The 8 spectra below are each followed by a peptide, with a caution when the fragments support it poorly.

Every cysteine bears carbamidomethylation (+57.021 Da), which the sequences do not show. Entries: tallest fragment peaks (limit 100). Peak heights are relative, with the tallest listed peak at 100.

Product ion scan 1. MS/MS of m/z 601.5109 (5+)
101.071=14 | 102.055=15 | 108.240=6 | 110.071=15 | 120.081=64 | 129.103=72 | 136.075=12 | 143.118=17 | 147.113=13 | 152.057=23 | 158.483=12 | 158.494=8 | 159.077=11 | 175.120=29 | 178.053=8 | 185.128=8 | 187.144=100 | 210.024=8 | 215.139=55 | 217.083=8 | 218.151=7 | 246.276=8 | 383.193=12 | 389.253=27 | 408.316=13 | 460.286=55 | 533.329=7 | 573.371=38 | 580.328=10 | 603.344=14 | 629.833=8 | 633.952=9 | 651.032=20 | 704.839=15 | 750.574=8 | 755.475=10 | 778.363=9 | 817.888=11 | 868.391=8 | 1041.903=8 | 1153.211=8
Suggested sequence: TIIGFGSPNKAGTHDSHGAPLGDAEIALTR (confidence 0.60)
Fragment ions: 175.12 is y1, 389.25 is y3, 460.29 is y4, 573.37 is y5, 215.14 is b2, 187.14 is a2, 159.08 is int. GT, 185.13 is int. IA, 383.19 is int. PLGD, 102.06 is imm(E), 110.07 is imm(H), 120.08 is imm(F)

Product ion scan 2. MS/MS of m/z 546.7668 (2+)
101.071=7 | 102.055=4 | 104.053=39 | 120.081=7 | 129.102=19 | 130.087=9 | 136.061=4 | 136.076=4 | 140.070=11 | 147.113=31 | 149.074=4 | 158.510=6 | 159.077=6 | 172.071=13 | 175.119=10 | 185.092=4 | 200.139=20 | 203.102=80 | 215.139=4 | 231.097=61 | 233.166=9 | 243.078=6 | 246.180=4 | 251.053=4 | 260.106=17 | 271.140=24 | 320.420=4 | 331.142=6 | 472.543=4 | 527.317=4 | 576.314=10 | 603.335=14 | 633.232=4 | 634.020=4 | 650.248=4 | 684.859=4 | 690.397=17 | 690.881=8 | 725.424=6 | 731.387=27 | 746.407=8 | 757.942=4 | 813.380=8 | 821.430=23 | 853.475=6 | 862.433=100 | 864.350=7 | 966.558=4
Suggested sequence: TEMQDELVK (confidence 0.99)
Chemical formula: C45H77N11O18S; Organism: Escherichia coli; Residues the ladder does not order: T1-E2, D5-L7
Fragment ions: 147.11 is y1, 246.18 is y2, 603.34 is y5, 731.39 is y6, 862.43 is y7, 231.10 is b2, 129.10 is y1-H2O, 130.09 is y1-NH3, 203.10 is a2, 260.11 is int. MQ, 101.07 is imm(Q), 102.06 is imm(E), 104.05 is imm(M)

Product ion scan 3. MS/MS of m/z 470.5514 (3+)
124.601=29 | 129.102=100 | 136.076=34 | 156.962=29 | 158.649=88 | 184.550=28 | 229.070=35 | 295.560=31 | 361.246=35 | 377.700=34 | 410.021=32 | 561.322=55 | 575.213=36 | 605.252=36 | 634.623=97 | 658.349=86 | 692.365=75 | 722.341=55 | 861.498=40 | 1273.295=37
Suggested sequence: SM[+15.9949]QDPIADM[+15.9949]LTR (confidence 0.60)
Fragment ions: 722.34 is y6, 575.21 is b5, 658.35 is y6-CH4SO

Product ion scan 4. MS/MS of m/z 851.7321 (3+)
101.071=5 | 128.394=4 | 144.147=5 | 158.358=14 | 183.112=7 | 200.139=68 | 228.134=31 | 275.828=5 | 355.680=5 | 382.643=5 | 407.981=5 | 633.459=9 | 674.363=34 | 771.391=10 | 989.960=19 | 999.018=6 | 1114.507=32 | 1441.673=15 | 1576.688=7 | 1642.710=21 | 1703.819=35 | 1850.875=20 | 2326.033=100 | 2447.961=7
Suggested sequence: NLSEMQFYVTQNHGTEPPFTGR (confidence 0.90)
Chemical formula: C112H165N31O36S; Organism: Escherichia coli; Residues the ladder does not order: N1-L2, S3-M5, Y8-V9, T10-E16, P17-R22
Fragment ions: 674.36 is y6, 1441.67 is y13, 1703.82 is y15, 1850.88 is y16, 989.96 is y17++, 2326.03 is y20, 228.13 is b2, 200.14 is a2, 101.07 is imm(Q)

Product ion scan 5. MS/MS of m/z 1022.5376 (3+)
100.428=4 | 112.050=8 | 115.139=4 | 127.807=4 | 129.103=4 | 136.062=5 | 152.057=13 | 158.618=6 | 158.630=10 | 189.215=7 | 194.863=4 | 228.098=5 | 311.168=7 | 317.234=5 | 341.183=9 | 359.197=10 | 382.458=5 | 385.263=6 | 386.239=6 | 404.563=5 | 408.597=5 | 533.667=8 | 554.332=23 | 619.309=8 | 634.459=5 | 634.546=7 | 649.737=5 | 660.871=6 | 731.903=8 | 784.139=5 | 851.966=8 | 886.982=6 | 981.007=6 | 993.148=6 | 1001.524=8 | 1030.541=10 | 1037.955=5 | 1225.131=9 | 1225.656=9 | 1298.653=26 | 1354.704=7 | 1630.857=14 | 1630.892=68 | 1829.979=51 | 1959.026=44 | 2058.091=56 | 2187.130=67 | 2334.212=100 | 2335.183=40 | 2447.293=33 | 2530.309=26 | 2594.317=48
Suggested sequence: TGSLIM[+15.9949]IFEVEGAAPAAAPAKQEAAAPAPAAK (confidence 0.90)
Chemical formula: C136H221N35O43S; Organism: Escherichia coli; Residues the ladder does not order: T1-L4, P15-A16, P19-A26, P27-A28, P29-K32
Fragment ions: 386.24 is y4, 554.33 is y6, 660.87 is y14++, 731.90 is y16++, 1630.89 is y18, 886.98 is y20++, 1829.98 is y21, 1959.03 is y22, 2058.09 is y23, 2187.13 is y24, 2334.21 is y25, 2447.29 is y26, 2594.32 is y27, 359.20 is b4, 619.31 is b6, 129.10 is y1-H2O, 228.10 is b3-H2O, 341.18 is b4-H2O, 311.17 is int. AAPA

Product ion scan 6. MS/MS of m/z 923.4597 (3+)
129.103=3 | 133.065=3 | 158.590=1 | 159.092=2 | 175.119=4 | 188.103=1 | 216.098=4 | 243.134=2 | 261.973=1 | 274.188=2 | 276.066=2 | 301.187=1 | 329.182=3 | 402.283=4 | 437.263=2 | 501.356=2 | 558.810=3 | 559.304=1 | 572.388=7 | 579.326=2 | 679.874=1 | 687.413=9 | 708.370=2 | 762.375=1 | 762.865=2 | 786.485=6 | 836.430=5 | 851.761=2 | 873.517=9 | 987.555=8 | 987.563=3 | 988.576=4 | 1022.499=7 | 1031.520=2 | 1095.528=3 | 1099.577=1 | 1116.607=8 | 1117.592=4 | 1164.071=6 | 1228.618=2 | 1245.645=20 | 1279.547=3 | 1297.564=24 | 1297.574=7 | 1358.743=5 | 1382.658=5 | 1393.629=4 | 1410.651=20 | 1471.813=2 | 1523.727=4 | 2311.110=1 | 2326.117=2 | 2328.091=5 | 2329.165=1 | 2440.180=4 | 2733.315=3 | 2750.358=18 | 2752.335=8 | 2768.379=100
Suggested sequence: NTLLHEQWCDLLEENSVDAVKVR (confidence 0.99)
Chemical formula: C119H190N34O40S; Organism: Escherichia coli; Residues the ladder does not order: N1-T2, C9-D10
Fragment ions: 175.12 is y1, 274.19 is y2, 402.28 is y3, 501.36 is y4, 572.39 is y5, 687.41 is y6, 786.49 is y7, 873.52 is y8, 437.26 is y8++, 987.56 is y9, 1116.61 is y10, 558.81 is y10++, 1245.65 is y11, 1358.74 is y12, 679.87 is y12++, 1471.81 is y13, 1095.53 is y18++, 1164.07 is y19++, 2440.18 is y20, 851.76 is y21+++, 216.10 is b2, 329.18 is b3, 579.33 is b5, 708.37 is b6, 836.43 is b7, 1022.50 is b8, 1297.56 is b10, 1410.65 is b11, 1523.73 is b12, 762.38 is b12++, 1099.58 is y10-NH3, 1228.62 is y11-NH3, 1279.55 is b10-H2O, 1393.63 is b11-NH3, 188.10 is a2, 301.19 is a3, 1382.66 is a11, 2768.38 is precursor, 243.13 is int. LE, 276.07 is int. CD, 159.09 is imm(W)

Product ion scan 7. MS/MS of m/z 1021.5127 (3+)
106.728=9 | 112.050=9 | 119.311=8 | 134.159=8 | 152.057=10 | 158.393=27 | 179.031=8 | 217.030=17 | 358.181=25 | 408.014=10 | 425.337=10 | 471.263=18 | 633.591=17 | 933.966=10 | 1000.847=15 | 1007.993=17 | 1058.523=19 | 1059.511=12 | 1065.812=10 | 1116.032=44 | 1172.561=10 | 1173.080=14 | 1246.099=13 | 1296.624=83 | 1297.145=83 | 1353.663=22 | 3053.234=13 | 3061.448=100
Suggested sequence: M[+15.9949]PIITFIDTPGAYPGVGAEERGQSEAIAR (confidence 0.90)
Chemical formula: C134H212N36O44S; Organism: Escherichia coli; Residues the ladder does not order: M1-I3, P10-R29
Fragment ions: 1007.99 is y20++, 1058.52 is y21++, 1116.03 is y22++, 1172.56 is y23++, 1246.10 is y24++, 1296.62 is y25++, 358.18 is b3, 471.26 is b4

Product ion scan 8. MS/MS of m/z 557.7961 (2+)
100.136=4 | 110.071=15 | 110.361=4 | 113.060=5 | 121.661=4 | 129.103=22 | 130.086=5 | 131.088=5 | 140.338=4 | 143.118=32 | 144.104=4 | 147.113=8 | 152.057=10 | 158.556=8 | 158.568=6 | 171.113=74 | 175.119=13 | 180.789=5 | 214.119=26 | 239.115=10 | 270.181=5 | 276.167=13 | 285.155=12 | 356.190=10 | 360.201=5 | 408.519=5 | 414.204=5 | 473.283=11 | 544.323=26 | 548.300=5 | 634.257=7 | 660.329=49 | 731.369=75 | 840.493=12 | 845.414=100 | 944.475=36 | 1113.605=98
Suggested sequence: VAVNATPESAR (confidence 0.99)
Chemical formula: C46H79N15O17; Organism: Escherichia coli; Residues the ladder does not order: V1-A2, T6-A10
Fragment ions: 175.12 is y1, 660.33 is y6, 731.37 is y7, 845.41 is y8, 944.48 is y9, 171.11 is b2, 270.18 is b3, 414.20 is y8-H2O++, 143.12 is a2, 214.12 is int. VN, 285.16 is int. AVN, 356.19 is int. AVNA

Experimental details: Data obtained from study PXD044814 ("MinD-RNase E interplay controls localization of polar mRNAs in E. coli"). This sample is of Escherichia coli origin. Protease used: trypsin. The instrument in this experiment was Q Exactive Plus. Charge deconvolution was applied to those fragments whose charge was readable.